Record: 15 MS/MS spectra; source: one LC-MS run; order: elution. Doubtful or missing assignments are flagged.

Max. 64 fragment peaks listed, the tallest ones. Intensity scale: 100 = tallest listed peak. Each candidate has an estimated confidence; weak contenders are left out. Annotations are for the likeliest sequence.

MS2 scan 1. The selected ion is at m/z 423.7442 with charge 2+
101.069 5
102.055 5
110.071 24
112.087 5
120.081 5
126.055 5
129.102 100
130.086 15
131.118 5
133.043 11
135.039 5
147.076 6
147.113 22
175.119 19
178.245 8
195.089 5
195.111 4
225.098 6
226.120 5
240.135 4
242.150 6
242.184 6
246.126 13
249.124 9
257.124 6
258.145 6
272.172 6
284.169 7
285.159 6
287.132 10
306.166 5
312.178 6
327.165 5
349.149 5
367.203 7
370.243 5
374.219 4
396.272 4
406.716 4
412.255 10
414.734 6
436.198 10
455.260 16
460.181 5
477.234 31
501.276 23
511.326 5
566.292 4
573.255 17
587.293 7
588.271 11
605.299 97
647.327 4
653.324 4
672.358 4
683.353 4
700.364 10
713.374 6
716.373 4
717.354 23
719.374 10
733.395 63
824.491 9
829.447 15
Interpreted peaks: 147.113 y1 +K; 605.299 y5; 242.184 b2 +KL; 587.293 b5 +D(na)AH; 700.364 b6 +I; 129.102 y1-H2O; 130.086 y1-NH3; 588.271 y5-NH3; 683.353 b6-NH3; 414.734 prec-H2O^2; 110.071 imm H
Suggested sequence: KLDAHIK with a sodium ion in place of a proton (+21.982 Da) (unlocalised) 60%; else LKDAHIK + a sodium ion in place of a proton (+21.982 Da) (site open) 15%
The order of two neighbouring residues is in doubt.
Precursor neutral mass: 845.474 Da

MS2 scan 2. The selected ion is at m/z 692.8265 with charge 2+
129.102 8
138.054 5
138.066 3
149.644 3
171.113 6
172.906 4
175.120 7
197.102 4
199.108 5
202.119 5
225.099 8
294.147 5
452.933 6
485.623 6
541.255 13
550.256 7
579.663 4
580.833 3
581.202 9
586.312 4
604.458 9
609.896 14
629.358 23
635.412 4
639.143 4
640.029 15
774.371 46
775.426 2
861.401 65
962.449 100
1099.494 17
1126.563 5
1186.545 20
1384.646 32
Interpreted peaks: 175.120 y1 +R; 774.371 y6; 861.401 y7 +S; 962.449 y8 +T; 1099.494 y9 +H; 550.256 y9^2; 1186.545 y10 +S; 199.108 b2 +TP; 541.255 y9-H2O^2; 171.113 a2; 1384.646 prec; 197.102 int SH-CO; 225.099 int SH
Suggested sequence: TPSHTSPE(cam)QTSR 70%
Precursor neutral mass: 1383.638 Da

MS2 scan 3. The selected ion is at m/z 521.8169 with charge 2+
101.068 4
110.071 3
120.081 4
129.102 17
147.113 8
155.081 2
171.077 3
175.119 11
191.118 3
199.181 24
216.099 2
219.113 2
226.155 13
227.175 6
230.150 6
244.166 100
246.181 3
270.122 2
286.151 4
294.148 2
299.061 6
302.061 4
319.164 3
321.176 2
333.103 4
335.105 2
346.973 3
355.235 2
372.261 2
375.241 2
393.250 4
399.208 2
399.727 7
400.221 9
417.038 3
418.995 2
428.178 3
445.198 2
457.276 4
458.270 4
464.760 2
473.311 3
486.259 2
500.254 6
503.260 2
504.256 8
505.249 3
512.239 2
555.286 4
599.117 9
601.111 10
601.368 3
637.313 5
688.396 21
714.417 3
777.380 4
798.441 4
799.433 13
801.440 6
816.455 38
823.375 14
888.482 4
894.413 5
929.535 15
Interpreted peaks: 147.113 y1 +K; 244.166 y2 +P; 372.261 y3 +K; 473.311 y4 +T; 601.368 y5 +Q; 688.396 y6 +S; 816.455 y7 +Q; 929.535 y8 +I; 227.175 b2 +II; 355.235 b3 +Q; 129.102 y1-H2O; 226.155 y2-H2O; 798.441 y7-H2O; 799.433 y7-NH3; 399.727 y7-H2O^2; 400.221 y7-NH3^2; 199.181 a2; 216.099 int QS; 230.150 int TK
Suggested sequence: IIQSQTKPK 99%
Molecular formula: C46H83N13O14 | Monoisotopic mass: 1041.6182 Da | From protein: Protein FAM154B (g.17427, A0A1B6FNK7) | Residues: 4-12 | Precursor neutral mass: 1041.619 Da | Specificity: one end was not made by the enzyme | Order taken from the database: none

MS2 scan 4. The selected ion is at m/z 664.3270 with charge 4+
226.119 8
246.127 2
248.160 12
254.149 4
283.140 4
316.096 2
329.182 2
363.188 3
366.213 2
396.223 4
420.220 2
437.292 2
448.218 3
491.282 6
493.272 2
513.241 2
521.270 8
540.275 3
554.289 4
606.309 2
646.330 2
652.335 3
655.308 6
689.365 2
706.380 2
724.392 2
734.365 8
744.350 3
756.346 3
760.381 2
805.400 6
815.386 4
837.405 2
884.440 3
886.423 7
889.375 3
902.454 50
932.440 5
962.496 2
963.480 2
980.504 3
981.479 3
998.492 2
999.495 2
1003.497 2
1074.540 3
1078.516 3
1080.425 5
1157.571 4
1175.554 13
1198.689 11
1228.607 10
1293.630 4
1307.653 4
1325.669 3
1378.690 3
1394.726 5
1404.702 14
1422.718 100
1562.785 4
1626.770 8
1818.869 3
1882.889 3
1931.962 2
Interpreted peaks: 248.160 y2 +TK; 363.188 y3 +D; 491.282 y4 +K; 606.309 y5 +D; 734.365 y7 +AG; 805.400 y8 +A; 902.454 y9 +P; 1003.497 y10 +T; 1074.540 y11 +A; 329.182 b4; 554.289 b6 +PQ; 724.392 b8 +LG; 980.504 b11 +AQG; 884.440 y9-H2O; 254.149 b3-H2O; 706.380 b8-H2O; 962.496 b11-H2O; 963.480 b11-NH3; 283.140 int GPQ; 396.223 int LGPQ; 540.275 int PAAGDK
Suggested sequence: ASLGPQLGAQGM(ox)PPAM(cam)ATPAAGDKDTK 50%
Precursor neutral mass: 2653.279 Da

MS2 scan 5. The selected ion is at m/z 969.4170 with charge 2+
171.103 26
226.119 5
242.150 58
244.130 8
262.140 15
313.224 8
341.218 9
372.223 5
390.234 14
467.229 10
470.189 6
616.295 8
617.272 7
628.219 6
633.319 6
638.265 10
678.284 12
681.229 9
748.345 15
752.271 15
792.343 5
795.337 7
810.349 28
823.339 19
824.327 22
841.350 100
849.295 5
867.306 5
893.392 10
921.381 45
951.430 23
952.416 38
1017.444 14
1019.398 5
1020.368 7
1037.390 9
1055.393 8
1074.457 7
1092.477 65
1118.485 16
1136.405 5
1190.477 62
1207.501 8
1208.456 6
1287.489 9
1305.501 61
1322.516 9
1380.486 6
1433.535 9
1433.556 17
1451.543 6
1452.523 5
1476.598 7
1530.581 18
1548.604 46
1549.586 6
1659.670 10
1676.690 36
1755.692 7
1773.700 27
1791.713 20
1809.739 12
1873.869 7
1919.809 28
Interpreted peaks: none made
Suggested sequence: no reliable match
Precursor neutral mass: 1936.819 Da

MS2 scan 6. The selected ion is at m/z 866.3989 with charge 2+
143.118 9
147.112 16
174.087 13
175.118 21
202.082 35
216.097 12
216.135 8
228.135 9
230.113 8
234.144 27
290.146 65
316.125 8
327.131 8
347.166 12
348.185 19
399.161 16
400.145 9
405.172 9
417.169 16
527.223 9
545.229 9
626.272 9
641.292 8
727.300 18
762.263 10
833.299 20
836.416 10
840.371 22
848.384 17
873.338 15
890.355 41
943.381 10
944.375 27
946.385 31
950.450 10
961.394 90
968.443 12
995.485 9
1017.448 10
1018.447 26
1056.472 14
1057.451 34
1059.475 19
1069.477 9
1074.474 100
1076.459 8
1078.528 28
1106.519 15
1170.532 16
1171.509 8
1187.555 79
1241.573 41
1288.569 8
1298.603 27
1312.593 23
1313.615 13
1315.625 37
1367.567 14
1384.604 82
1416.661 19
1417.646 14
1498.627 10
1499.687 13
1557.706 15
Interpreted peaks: none made
Suggested sequence: unknown
Precursor neutral mass: 1730.783 Da

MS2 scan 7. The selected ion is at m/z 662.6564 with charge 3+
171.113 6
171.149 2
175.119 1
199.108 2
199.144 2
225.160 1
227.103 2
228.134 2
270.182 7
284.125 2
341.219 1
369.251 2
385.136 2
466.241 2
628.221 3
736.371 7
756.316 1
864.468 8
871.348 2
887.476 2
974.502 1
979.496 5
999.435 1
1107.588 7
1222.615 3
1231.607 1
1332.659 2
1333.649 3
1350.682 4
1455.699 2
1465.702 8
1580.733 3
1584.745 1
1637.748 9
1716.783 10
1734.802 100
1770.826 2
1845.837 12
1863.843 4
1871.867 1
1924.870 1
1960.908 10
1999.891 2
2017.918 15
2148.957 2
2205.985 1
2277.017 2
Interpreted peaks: 175.119 y1 +R; 887.476 y7; 974.502 y8 +S; 1231.607 y10 +EQ; 1455.699 y12 +SH; 1584.745 y13 +E; 1770.826 y14 +W; 1871.867 y15 +T
Suggested sequence: ITWESHEQSPHTLTYR selected as M+1 90%
Molecular formula: C88H129N25O28 | Monoisotopic mass: 1983.9439 Da | From protein: Uncharacterized protein (g.24703, A0A1B6F4E3) | Residues: 112-127 | Precursor neutral mass: 1984.947 Da (M+1 peak) | Order taken from the database: S5-H6, E7-Q8, P10-Y15

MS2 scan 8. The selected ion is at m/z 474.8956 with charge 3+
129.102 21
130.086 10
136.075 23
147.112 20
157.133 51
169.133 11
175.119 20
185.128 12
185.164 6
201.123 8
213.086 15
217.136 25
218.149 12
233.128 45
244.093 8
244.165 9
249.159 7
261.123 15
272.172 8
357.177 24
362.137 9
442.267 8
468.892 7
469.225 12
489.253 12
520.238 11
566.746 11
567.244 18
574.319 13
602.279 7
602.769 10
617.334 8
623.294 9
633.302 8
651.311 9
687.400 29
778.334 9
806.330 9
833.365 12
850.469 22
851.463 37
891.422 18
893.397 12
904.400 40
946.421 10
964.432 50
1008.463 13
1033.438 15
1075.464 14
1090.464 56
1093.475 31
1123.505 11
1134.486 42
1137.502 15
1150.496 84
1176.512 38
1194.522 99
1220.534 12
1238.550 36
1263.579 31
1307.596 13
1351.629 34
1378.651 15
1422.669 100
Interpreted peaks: 175.119 y1 +R; 272.172 y2 +P; 1137.502 y10; 1238.550 y11 +T; 1351.629 y12 +L; 185.128 b2 +AL; 806.330 b8; 1220.534 y11-H2O; 1033.438 b10-NH3; 1134.486 b11-NH3; 157.133 a2; 778.334 a8; 468.892 prec-H2O^3; 469.225 prec-NH3^3; 1422.669 prec
Suggested sequence: ALTEAPANLMTPR plus a calcium ion in place of two protons (+37.947 Da), site not determined 90%
Precursor neutral mass: 1421.665 Da

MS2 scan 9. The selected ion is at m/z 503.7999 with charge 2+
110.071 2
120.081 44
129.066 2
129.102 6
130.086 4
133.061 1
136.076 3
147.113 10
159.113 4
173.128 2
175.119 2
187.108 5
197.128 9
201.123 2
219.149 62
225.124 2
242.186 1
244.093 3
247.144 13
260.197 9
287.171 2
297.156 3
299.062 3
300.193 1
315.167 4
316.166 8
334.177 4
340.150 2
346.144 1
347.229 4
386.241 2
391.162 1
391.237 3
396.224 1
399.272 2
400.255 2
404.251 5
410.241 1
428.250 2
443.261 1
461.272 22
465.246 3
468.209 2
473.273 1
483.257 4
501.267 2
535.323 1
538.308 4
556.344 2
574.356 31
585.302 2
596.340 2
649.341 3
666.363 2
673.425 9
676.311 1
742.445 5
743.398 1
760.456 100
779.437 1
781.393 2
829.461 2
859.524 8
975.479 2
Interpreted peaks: 147.113 y1 +K; 260.197 y2 +L; 347.229 y3 +S; 404.251 y4 +G; 461.272 y5 +G; 574.356 y6 +L; 673.425 y7 +V; 760.456 y8 +S; 859.524 y9 +V; 247.144 b2 +FV; 334.177 b3 +S; 129.102 y1-H2O; 130.086 y1-NH3; 242.186 y2-H2O; 386.241 y4-H2O; 443.261 y5-H2O; 556.344 y6-H2O; 742.445 y8-H2O; 316.166 b3-H2O; 219.149 a2; 159.113 int VS-CO; 173.128 int SL-CO; 187.108 int VS; 201.123 int SL; 300.193 int SVL; 315.167 int LGGS; 120.081 imm F
Suggested sequence: FVSVLGGSLK 75%
Precursor neutral mass: 1005.585 Da

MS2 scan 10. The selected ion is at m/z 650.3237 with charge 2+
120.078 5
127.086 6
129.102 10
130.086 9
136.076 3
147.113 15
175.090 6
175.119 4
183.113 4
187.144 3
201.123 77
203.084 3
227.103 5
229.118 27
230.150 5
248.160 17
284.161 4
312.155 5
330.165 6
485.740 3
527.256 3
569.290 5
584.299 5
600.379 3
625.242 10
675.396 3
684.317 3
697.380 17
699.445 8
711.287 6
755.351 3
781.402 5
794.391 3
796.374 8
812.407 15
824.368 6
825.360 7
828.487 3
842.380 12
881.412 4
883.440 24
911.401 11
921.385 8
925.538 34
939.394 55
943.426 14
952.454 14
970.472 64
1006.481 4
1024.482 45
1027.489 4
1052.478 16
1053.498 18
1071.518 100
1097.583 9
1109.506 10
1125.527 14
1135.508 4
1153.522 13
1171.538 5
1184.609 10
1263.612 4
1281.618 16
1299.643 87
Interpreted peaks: 147.113 y1 +K; 248.160 y2 +T; 675.396 y6; 812.407 y7 +D(na); 883.440 y8 +A; 970.472 y9 +S; 485.740 y9^2; 1071.518 y10 +T; 1184.609 y11 +L; 229.118 b2 +DL; 330.165 b3 +T; 625.242 b6 +SAD(na); 825.360 b8 +LS; 939.394 b9 +N; 1052.478 b10 +L; 1153.522 b11 +T; 129.102 y1-H2O; 130.086 y1-NH3; 230.150 y2-H2O; 794.391 y7-H2O; 952.454 y9-H2O; 1053.498 y10-H2O; 527.256 y10-H2O^2; 584.299 y11-NH3^2; 312.155 b3-H2O; 921.385 b9-H2O; 1135.508 b11-H2O; 201.123 a2; 911.401 a9; 1024.482 a10; 1125.527 a11
Suggested sequence: DLTSADLSNLTK, carrying a sodium ion in place of a proton (+21.982 Da) at an undetermined site 90%
From protein: Cytosol aminopeptidase domain-containing protein (g.36720, A0A1B6EUW7) | Residues: 275-286 | Precursor neutral mass: 1298.633 Da

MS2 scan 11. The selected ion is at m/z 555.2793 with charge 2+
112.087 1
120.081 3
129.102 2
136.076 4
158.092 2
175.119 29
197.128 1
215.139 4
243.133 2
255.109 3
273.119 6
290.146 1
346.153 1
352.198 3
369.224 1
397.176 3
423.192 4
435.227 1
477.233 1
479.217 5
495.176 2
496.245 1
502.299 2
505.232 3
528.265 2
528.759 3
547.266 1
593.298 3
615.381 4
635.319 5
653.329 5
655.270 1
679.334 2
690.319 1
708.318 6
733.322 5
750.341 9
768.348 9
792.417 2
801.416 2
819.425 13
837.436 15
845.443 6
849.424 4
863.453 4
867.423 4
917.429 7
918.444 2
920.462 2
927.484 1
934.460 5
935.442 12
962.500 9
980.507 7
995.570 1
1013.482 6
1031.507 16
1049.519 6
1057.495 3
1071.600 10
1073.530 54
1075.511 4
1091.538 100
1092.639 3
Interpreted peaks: 175.119 y1 +R; 290.146 y2 +D; 502.299 y4 +VL; 615.381 y5 +L; 768.348 y6 +D(ca); 867.423 y7 +V; 980.507 y8 +I; 243.133 b2 +EI; 495.176 b4 +VD(ca); 935.442 b8; 158.092 y1-NH3; 273.119 y2-NH3; 750.341 y6-H2O; 962.500 y8-H2O; 917.429 b8-H2O; 215.139 a2; 479.217 int IVD(ca)L; 112.087 imm R-NH3
Suggested sequence: EIVDLVLDR with a calcium ion in place of two protons (+37.947 Da) (unlocalised) 45%; else EIVDIVLDR + a calcium ion in place of two protons (+37.947 Da) (site open) 45%
Mass alone cannot separate the I and L versions.
Precursor neutral mass: 1108.544 Da

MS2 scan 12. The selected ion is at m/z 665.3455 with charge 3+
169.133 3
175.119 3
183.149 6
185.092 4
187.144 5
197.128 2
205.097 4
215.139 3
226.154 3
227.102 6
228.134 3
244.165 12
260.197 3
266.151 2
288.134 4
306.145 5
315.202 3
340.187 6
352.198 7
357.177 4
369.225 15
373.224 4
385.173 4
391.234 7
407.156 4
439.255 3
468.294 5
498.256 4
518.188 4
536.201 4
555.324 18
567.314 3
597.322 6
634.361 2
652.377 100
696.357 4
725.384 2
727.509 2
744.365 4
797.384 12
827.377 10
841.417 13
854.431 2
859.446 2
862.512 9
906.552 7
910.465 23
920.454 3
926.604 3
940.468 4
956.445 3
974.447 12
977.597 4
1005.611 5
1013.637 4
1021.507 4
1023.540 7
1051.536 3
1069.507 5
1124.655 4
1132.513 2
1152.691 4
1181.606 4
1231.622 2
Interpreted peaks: 175.119 y1 +R; 369.225 y3 +PP; 468.294 y4 +V; 555.324 y5 +S; 652.377 y6 +P; 862.512 y8 +PI; 498.256 b5; 597.322 b6 +V; 725.384 b7 +Q; 854.431 b8 +E; 1132.513 b10 +YD; 352.198 y3-NH3; 634.361 y6-H2O; 228.134 a3; 169.133 int VP-CO; 185.092 int SP; 197.128 int VP; 340.187 int PE(me)V; 357.177 int VQE; 439.255 int PE(me)VV; 536.201 int QEYD; 567.314 int PE(me)VVQ; 696.357 int PE(me)VVQE
Suggested sequence: ASPE(me)VVQEYDPIPSVPPR 70%
Precursor neutral mass: 1993.015 Da

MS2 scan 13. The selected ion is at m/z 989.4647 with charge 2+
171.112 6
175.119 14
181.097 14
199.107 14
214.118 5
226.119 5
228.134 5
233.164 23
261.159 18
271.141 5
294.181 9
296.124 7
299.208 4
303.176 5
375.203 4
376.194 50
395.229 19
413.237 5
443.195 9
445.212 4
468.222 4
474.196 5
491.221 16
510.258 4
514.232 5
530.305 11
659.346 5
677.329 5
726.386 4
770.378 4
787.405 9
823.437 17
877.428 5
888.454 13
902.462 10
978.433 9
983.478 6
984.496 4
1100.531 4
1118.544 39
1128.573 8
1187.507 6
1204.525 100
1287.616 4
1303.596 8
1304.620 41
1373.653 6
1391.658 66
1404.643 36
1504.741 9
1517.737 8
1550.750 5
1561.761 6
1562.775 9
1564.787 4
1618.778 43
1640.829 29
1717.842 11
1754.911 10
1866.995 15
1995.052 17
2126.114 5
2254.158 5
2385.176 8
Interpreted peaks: 175.119 y1 +R; 376.194 y3 +SN; 491.221 y4 +N(deam); 978.433 y8; 1204.525 y10 +PE; 1303.596 y11 +V; 1404.643 y12 +T; 1517.737 y13 +I; 1618.778 y14 +T; 1287.616 b11; 474.196 y4-NH3; 1187.507 y10-NH3; 443.195 b4-H2O; 514.232 int PETW
Suggested sequence: FDPTITVPETWAEN(deam)SNR 95%
Molecular formula: C87H128N22O31 | Monoisotopic mass: 1976.9116 Da | From protein: Tektin (g.23911, A0A1B6GN08) | Residues: 306-322 | Precursor neutral mass: 1976.915 Da | Order taken from the database: F1-P3, P8-E9, T10-W11, A12-E13, S15-N16

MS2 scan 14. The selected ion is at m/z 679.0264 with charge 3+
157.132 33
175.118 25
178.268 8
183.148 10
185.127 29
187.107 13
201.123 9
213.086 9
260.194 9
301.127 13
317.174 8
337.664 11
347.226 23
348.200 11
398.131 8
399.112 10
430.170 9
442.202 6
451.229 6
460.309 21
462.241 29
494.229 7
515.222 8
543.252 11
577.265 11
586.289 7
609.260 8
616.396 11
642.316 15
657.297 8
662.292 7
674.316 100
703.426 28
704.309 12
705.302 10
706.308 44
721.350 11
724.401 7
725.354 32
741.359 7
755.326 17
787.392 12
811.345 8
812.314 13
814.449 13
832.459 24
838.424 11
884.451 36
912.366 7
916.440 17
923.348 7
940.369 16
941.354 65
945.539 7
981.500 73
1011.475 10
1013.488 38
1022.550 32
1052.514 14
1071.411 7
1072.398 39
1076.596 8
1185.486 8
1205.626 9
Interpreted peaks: none made
Suggested sequence: unknown
Precursor neutral mass: 2034.057 Da

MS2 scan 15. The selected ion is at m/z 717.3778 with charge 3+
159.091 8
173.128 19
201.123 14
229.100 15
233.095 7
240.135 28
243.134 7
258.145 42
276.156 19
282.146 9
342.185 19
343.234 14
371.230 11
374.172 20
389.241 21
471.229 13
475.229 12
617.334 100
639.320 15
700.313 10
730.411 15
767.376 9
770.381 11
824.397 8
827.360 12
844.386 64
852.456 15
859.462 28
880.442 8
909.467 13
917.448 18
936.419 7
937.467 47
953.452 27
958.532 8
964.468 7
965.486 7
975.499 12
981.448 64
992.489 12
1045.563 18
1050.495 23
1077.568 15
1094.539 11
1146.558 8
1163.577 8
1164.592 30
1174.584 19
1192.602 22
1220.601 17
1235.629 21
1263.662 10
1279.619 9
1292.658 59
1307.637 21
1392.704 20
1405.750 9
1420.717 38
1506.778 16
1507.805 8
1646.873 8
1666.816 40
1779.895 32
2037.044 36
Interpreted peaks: none made
Suggested sequence: no confident match
Precursor neutral mass: 2149.112 Da

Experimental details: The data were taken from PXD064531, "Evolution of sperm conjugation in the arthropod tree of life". Conditions of this sample: organism: Cuerna striata; material: spermatostyles (pooled from several males); extract: SDS-PAGE gel slice, in-gel tryptic digest; fraction: gel slice 2. Digest: trypsin. The instrument used was Orbitrap Fusion Lumos.